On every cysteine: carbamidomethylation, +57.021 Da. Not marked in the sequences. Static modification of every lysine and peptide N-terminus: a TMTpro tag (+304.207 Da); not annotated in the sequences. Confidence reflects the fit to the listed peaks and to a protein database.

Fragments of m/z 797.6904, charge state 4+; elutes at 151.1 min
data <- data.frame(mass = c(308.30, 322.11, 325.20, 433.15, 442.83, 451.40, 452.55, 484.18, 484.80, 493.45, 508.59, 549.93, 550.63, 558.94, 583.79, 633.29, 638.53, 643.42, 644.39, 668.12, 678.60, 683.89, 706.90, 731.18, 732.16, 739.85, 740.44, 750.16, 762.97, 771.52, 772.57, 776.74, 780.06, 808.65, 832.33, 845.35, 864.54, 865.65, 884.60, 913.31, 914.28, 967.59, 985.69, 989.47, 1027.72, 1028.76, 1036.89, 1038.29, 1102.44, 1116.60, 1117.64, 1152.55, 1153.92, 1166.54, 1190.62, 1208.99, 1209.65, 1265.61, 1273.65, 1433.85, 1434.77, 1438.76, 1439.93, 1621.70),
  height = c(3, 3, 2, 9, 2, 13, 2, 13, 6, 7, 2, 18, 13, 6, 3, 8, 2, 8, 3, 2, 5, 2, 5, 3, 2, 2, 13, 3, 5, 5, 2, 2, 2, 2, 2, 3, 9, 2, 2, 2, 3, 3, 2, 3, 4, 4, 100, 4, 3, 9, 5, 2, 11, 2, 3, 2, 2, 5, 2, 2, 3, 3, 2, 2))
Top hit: QPIQITMPFTDIGTFETVWQVK (0.99)
Monoisotopic mass: 3186.7284 Da
Matched intensity: 52%
Bonds covered: 10 of 21
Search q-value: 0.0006
Source protein: CB1 cannabinoid receptor-interacting protein 1 (Cnrip1, Q5M8N0)
Location: 103-124
Species: Mus musculus
Order taken from the database: Q1-I3, P8-I12, G13-V18
Fragment matches:
mz,ion
451.40,y1
550.63,y2
678.60,y3
864.54,y4
750.16,y10^2+
1036.89,y15^2+
643.42,b3
771.52,b4
884.60,b5
985.69,b6
1116.60,b7
967.59,b6-H2O
780.06,b11-H2O^2+
1153.92,b18-H2O^2+
452.55,y1 M+1
644.39,b3 M+1
772.57,b4 M+1
865.65,y4 M+1
1117.64,b7 M+1

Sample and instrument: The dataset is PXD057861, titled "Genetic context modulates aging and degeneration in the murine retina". Origin (species): Mus musculus. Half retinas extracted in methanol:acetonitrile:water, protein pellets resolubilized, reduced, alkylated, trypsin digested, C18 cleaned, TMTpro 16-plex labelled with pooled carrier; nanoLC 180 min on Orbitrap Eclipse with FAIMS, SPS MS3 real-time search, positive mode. The digestion used trypsin. Mass spectrometer Orbitrap Eclipse, fragmentation CID. Fragment masses are of low resolution, good to about 0.5 m/z.